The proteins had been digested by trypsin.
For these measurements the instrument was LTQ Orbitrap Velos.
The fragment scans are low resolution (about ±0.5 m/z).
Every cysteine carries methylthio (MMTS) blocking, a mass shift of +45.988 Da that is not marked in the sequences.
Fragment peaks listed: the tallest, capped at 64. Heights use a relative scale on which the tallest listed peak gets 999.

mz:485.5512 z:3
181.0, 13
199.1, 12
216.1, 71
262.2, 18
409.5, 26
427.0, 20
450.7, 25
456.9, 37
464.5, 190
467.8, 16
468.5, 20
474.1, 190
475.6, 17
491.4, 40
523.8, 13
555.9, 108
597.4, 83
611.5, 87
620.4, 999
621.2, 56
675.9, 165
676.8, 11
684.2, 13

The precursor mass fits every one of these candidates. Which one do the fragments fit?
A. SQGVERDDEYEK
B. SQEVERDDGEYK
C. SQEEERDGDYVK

C, SQEEERDGDYVK.

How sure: confident, 99%
Fragment matches:
* 216.1 = b2
* 427.0 = y7(2+)
* 474.1 = b4
* 491.4 = y8(2+)
* 555.9 = y9(2+)
* 611.5 = y10-H2O(2+)
* 620.4 = y10(2+)